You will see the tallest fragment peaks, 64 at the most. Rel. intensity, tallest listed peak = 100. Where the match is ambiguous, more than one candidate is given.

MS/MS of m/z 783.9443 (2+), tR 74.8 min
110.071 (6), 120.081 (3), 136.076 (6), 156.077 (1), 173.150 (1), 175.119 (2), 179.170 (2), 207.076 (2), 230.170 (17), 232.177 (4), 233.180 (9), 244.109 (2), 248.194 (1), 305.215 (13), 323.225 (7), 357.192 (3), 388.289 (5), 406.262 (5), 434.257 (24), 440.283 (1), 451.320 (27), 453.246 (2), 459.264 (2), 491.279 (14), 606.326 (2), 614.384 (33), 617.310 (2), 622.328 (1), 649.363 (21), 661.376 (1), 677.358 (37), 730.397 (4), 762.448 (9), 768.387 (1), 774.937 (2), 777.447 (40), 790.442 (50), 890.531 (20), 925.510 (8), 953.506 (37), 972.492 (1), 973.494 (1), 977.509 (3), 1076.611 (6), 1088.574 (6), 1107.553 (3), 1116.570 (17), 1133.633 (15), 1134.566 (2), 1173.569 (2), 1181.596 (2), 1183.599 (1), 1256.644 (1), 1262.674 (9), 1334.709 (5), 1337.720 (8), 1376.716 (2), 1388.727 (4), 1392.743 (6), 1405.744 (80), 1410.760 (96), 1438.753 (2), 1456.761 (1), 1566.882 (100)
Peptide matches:
  [+304.2071]-EGWLYYK[+304.2071] (secure, 99%)
Formula: C64[13C]14H113N11[15N]4O18
Calculated mass: 1565.8739 Da
Cleavages seen: 6 of 6
Fragment annotation: 136.08 -> immonium Y | 244.11 -> int GW | 305.22 -> intact tag | 357.19 -> int GWL | 406.26 -> a1 | 434.26 -> b1 | 451.32 -> y1 | 491.28 -> b2 | 614.38 -> y2 | 649.36 -> a3 | 677.36 -> b3 | 762.45 -> a4 | 774.94 -> precursor-H2O^2 | 777.45 -> y3 | 790.44 -> b4 | 890.53 -> y4 | 925.51 -> a5 | 953.51 -> b5 | 1076.61 -> y5 | 1088.57 -> a6 | 1116.57 -> b6 | 1133.63 -> y6 | 1566.88 -> precursor

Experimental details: Derived from Rattus norvegicus. Recorded for this sample: material: hippocampus; time: young adult (8 weeks old at start); tmt mix: ethanol gavage and water gavage rats; fraction: 11. Proteins were cut into peptides with trypsin. The mass spectrometer used for acquisition was Q Exactive HF.